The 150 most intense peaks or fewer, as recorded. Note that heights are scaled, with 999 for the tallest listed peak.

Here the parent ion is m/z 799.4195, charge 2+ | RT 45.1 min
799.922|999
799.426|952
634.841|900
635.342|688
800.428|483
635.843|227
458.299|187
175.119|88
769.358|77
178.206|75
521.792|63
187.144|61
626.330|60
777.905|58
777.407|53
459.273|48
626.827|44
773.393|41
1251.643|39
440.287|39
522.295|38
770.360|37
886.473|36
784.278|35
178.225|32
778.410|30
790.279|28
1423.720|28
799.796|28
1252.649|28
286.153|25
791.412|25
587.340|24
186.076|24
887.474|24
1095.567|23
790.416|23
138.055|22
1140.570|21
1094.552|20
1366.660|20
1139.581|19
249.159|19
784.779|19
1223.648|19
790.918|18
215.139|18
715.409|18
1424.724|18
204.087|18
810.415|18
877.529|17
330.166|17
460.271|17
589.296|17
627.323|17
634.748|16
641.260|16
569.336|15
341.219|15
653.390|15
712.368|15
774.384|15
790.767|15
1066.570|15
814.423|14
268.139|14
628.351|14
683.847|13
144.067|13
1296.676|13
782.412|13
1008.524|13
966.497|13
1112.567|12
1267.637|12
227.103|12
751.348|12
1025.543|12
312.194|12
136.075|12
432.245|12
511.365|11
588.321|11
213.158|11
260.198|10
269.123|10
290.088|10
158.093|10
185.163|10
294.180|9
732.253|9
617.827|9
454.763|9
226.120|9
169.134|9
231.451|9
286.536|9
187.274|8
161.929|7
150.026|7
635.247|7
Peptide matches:
1) TLDPERLGQEGVQR (99%)
Modifications: none
Molecular formula: C66H112N22O24
Theoretical neutral mass: 1596.8220 Da
Mass error: +1.5 ppm
Backbone bonds with an ion: 8 of 13
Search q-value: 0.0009
Observed mass: 1596.824 Da
Residues the ladder does not order: T1-L2, P4-E5, G8-Q9, G11-Q13
Fragment matches: 175.12 y1, 459.27 y4, 588.32 y5, 773.39 y7, 886.47 y8, 521.79 y9²⁺, 634.84 y11²⁺, 215.14 b2, 330.17 b3, 712.37 b6, 1139.58 b10, 1423.72 b13, 158.09 y1-NH3, 286.15 y2-NH3, 1025.54 y9-NH3, 1251.64 y11-NH3, 626.33 y11-NH3²⁺, 1366.66 y12-NH3, 683.85 y12-NH3²⁺, 187.14 a2, 790.42 precursor-H2O²⁺, 227.10 internal-PE, 522.30 y9²⁺+i, 626.83 y11-NH3²⁺+i, 627.32 y11-NH3²⁺+2i, 635.34 y11²⁺+i, 635.84 y11²⁺+2i, 790.92 precursor-H2O²⁺+i, 887.47 y8+i, 1252.65 y11-NH3+i, 1424.72 b13+i

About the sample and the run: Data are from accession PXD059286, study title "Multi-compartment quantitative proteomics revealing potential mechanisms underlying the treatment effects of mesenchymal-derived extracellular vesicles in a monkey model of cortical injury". Biological source: Macaca mulatta. Cleavage enzyme: trypsin. Instrument = Orbitrap Fusion Lumos; fragmentation = HCD.